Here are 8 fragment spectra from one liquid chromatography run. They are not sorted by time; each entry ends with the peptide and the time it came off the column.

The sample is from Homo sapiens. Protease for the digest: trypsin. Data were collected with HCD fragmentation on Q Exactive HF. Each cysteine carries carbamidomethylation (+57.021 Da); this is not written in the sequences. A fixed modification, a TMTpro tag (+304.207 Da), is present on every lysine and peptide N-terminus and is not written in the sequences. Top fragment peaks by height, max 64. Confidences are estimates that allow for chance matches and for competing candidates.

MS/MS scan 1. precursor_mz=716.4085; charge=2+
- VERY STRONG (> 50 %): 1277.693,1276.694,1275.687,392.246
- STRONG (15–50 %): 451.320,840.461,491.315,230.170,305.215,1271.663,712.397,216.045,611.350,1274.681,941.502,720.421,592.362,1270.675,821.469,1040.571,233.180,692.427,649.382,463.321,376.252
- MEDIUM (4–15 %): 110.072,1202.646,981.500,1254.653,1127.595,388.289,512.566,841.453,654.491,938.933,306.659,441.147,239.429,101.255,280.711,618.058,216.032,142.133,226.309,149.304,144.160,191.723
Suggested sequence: SVTGATCK [99%]
Peak annotations: b1+ = 392.25 | y1+ = 451.32 | y5+ = 840.46 | b2+ = 491.32 | tag ion = 305.22 | y3+ = 712.40 | y2+ = 611.35 | y6+ = 941.50 | b5+ = 720.42 | b3+ = 592.36 | b6+ = 821.47 | y7+ = 1040.57 | a5+ = 692.43 | b4+ = 649.38 | a2+ = 463.32 | b7+ = 981.50
Elution time: 24.5 minutes

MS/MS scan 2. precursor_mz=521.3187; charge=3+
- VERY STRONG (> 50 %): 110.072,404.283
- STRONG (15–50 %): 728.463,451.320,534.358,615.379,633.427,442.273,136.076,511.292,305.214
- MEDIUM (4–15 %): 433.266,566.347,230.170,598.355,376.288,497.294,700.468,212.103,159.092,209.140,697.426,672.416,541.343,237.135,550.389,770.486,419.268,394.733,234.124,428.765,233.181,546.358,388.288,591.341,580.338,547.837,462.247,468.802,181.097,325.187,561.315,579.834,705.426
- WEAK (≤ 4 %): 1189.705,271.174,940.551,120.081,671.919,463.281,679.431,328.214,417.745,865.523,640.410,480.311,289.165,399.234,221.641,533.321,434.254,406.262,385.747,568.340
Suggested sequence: VPNLHVM[Oxidation]K [99%]
Peak annotations: immonium H = 110.07 | b1+ = 404.28 | b4+ = 728.46 | y1+ = 451.32 | y2-CH4SO+ = 534.36 | b3+ = 615.38 | y3-CH4SO+ = 633.43 | tag ion = 305.21 | b5++ = 433.27 | y2+ = 598.36 | a1+ = 376.29 | a4+ = 700.47 | internal PN = 212.10 | internal HV-CO = 209.14 | y3+ = 697.43 | internal HV = 237.14 | y4-CH4SO+ = 770.49 | y7++ isotope = 580.34 | y7-CH4SO++ = 547.84 | internal PNLH = 462.25 | internal PNL = 325.19 | internal PNLHV = 561.32 | y7++ = 579.83 | y4++ = 417.75 | b5+ = 865.52 | y4-CH4SO++ = 385.75
Elution time: 30.9 minutes

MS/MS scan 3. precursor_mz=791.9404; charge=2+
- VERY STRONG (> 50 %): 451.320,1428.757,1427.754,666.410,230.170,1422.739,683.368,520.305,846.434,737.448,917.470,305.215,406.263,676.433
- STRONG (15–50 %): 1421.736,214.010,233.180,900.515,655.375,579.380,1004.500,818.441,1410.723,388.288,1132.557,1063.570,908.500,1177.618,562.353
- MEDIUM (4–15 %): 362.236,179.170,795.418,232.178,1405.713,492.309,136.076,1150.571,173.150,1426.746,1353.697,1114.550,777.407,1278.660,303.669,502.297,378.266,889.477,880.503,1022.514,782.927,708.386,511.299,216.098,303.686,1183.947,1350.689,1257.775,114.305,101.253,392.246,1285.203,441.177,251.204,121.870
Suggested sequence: TNYYASQK [99%]
Peak annotations: y1+ = 451.32 | y3+ = 666.41 | b3+ = 683.37 | b2+ = 520.31 | b4+ = 846.43 | y4+ = 737.45 | b5+ = 917.47 | tag ion = 305.22 | b1+ = 406.26 | y5+ = 900.52 | a3+ = 655.38 | y2+ = 579.38 | b6+ = 1004.50 | a4+ = 818.44 | b7+ = 1132.56 | y6+ = 1063.57 | y7+ = 1177.62 | y2-NH3+ = 562.35 | a2+ = 492.31 | immonium Y = 136.08 | b7-H2O+ = 1114.55 | b2-H2O+ = 502.30 | a1+ = 378.27 | a5+ = 889.48 | internal SQ = 216.10 | internal NYY = 441.18
Elution time: 26.1 minutes

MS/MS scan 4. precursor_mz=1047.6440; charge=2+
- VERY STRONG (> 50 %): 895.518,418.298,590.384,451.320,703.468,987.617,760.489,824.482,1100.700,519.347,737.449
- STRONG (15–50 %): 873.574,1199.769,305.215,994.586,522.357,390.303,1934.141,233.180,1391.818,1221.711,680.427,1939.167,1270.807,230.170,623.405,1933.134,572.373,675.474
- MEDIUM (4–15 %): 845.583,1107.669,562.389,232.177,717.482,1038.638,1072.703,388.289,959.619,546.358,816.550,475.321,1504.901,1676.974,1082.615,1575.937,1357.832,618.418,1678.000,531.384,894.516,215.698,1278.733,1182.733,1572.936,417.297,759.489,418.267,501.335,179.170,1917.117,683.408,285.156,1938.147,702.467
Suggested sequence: LTALGLNLVASGGTAK [99%]
Peak annotations: y7+ = 895.52 | b1+ = 418.30 | b3+ = 590.38 | y1+ = 451.32 | b4+ = 703.47 | b7+ = 987.62 | b5+ = 760.49 | y6+ = 824.48 | b8+ = 1100.70 | b2+ = 519.35 | y5+ = 737.45 | b6+ = 873.57 | b9+ = 1199.77 | tag ion = 305.22 | y8+ = 994.59 | y2+ = 522.36 | a1+ = 390.30 | y12+ = 1391.82 | y10+ = 1221.71 | y4+ = 680.43 | b10+ = 1270.81 | y3+ = 623.41 | b3-H2O+ = 572.37 | a4+ = 675.47 | a6+ = 845.58 | y9+ = 1107.67 | a3+ = 562.39 | precursor-H2O++ = 1038.64 | a8+ = 1072.70 | a7+ = 959.62 | y13+ = 1504.90 | y15+ = 1676.97 | y14+ = 1575.94 | b11+ = 1357.83 | b9-NH3+ = 1182.73 | b14+ = 1572.94 | b2-H2O+ = 501.34 | internal GLN = 285.16
Elution time: 52.1 minutes

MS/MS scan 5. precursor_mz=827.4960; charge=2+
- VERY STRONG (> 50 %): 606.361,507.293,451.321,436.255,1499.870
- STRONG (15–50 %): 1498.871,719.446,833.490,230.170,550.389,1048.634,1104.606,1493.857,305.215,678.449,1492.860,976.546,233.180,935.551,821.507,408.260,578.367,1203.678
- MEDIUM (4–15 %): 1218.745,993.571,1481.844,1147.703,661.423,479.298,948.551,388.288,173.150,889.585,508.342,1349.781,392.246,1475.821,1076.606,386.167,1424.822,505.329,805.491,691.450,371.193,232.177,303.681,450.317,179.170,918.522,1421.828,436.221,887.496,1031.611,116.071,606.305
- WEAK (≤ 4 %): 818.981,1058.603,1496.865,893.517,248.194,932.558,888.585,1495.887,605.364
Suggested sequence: MAVLNE[Methyl]QVK [90%]
Peak annotations: b3+ = 606.36 | b2+ = 507.29 | y1+ = 451.32 | b1+ = 436.26 | b4+ = 719.45 | b5+ = 833.49 | y2+ = 550.39 | y6+ = 1048.63 | b7+ = 1104.61 | tag ion = 305.22 | y3+ = 678.45 | b6+ = 976.55 | y5+ = 935.55 | y4+ = 821.51 | a1+ = 408.26 | a3+ = 578.37 | b8+ = 1203.68 | y8+ = 1218.75 | y7+ = 1147.70 | y3-NH3+ = 661.42 | a2+ = 479.30 | a6+ = 948.55 | a7+ = 1076.61 | internal NE[Methyl]Q = 386.17 | a5+ = 805.49 | a4+ = 691.45 | internal LNE[Methyl] = 371.19 | y5-NH3+ = 918.52 | y6-NH3+ = 1031.61 | precursor-NH3++ = 818.98
Elution time: 42.0 minutes

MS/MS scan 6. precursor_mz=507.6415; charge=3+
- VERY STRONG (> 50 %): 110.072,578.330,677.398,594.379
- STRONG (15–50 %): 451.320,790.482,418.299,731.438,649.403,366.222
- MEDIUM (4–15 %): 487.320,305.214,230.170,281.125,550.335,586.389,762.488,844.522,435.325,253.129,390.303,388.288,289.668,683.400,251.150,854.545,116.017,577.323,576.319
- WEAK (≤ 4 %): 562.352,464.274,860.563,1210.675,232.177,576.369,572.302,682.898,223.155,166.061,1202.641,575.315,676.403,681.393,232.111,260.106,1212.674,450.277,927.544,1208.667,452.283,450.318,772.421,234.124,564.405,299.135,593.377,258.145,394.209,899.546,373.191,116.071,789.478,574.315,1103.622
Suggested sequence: LCVLHE[Methyl]K [90%]
Peak annotations: immonium H = 110.07 | b2+ = 578.33 | b3+ = 677.40 | y2+ = 594.38 | y1+ = 451.32 | b4+ = 790.48 | b1+ = 418.30 | y3+ = 731.44 | a3+ = 649.40 | y3++ = 366.22 | tag ion = 305.21 | internal HE[Methyl] = 281.13 | a2+ = 550.34 | a4+ = 762.49 | y4+ = 844.52 | internal HE[Methyl]-CO = 253.13 | a1+ = 390.30 | internal LH = 251.15 | b5++ = 464.27 | y2-H2O+ = 576.37 | internal LH-CO = 223.16 | internal CV-CO = 232.11 | internal CV = 260.11 | b5+ = 927.54 | internal LHE[Methyl] = 394.21 | a5+ = 899.55 | internal CVL = 373.19 | y6+ = 1103.62
Elution time: 33.6 minutes

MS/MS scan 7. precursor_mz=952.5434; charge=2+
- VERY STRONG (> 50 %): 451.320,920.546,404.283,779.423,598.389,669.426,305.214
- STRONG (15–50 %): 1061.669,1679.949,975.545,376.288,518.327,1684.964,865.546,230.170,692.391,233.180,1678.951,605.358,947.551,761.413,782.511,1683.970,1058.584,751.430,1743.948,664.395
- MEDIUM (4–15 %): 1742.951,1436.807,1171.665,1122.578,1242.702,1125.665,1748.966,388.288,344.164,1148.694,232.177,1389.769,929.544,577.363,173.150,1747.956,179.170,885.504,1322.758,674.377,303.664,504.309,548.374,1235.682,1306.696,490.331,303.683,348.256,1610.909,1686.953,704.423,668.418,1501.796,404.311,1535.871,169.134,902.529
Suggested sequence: VNSSSPVM[Oxidation]LAFK [99%]
Peak annotations: y1+ = 451.32 | precursor-CH4SO++ = 920.55 | b1+ = 404.28 | b5+ = 779.42 | y2+ = 598.39 | y3+ = 669.43 | tag ion = 305.21 | y7-CH4SO+ = 1061.67 | b7+ = 975.55 | a1+ = 376.29 | b2+ = 518.33 | y5-CH4SO+ = 865.55 | b4+ = 692.39 | b3+ = 605.36 | a7+ = 947.55 | b5-H2O+ = 761.41 | y4+ = 782.51 | b8-CH4SO+ = 1058.58 | a5+ = 751.43 | a4+ = 664.40 | y11-CH4SO+ = 1436.81 | b9-CH4SO+ = 1171.67 | b8+ = 1122.58 | b10-CH4SO+ = 1242.70 | y7+ = 1125.67 | internal PVM[Oxidation] = 344.16 | y8-CH4SO+ = 1148.69 | b11-CH4SO+ = 1389.77 | y5+ = 929.54 | a3+ = 577.36 | y10-CH4SO+ = 1322.76 | b4-H2O+ = 674.38 | b10+ = 1306.70 | a2+ = 490.33
Elution time: 47.4 minutes

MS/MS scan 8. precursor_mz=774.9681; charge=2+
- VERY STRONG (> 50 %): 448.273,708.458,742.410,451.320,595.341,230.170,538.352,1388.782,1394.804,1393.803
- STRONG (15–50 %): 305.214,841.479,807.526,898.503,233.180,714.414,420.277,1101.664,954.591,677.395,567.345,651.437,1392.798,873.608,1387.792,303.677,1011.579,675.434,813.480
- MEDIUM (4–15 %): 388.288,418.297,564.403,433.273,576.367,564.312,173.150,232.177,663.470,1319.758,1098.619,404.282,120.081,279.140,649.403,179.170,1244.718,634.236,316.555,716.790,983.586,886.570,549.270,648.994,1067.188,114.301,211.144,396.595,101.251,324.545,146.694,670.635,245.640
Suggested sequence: E[Methyl]FFVGLSK [90%]
Peak annotations: b1+ = 448.27 | y4+ = 708.46 | b3+ = 742.41 | y1+ = 451.32 | b2+ = 595.34 | y2+ = 538.35 | tag ion = 305.21 | b4+ = 841.48 | y5+ = 807.53 | b5+ = 898.50 | a3+ = 714.41 | a1+ = 420.28 | y7+ = 1101.66 | y6+ = 954.59 | a2+ = 567.35 | y3+ = 651.44 | b6+ = 1011.58 | a4+ = 813.48 | b7+ = 1098.62 | immonium F = 120.08 | a6+ = 983.59
Elution time: 49.4 minutes